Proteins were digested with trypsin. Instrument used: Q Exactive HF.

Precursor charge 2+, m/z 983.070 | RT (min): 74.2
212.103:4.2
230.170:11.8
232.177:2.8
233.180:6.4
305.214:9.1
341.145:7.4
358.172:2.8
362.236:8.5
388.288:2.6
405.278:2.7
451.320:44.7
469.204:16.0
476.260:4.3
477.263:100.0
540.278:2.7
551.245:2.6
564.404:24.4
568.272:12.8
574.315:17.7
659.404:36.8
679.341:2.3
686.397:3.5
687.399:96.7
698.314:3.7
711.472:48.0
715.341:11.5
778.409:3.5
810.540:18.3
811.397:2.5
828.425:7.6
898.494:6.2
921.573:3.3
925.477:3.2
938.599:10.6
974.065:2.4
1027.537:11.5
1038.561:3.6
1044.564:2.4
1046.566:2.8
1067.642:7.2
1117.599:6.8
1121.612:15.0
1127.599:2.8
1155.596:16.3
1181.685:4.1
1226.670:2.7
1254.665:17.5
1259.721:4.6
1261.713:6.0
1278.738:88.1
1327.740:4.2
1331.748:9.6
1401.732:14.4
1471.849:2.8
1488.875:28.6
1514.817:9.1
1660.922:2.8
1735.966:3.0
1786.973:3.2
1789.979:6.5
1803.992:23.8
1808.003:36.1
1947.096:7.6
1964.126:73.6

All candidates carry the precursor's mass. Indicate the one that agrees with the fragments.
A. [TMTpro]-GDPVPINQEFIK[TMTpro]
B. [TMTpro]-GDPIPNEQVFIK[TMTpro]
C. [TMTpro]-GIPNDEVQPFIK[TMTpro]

B. How many b and y ions does each candidate match? 10 for A, 19 for B and 7 for C.

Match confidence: 0.99
Identified fragments:
  212.10 int(PN)
  305.21 cleaved tag
  341.15 int(PNE)
  362.24 b1
  451.32 y1
  469.20 int(PNEQ)
  477.26 b2
  564.40 y2
  568.27 int(PNEQV)
  574.32 b3
  659.40 a4
  679.34 int(PIPNEQ)
  687.40 b4
  711.47 y3
  715.34 int(PNEQVF)
  810.54 y4
  898.49 b6
  921.57 y5-NH3
  938.60 y5
  974.07 parent-H2O 2+
  1027.54 b7
  1067.64 y6
  1127.60 a8
  1155.60 b8
  1181.69 y7
  1226.67 a9
  1254.67 b9
  1261.71 y8-NH3
  1278.74 y8
  1401.73 b10
  1471.85 y10-NH3
  1488.88 y10
  1514.82 b11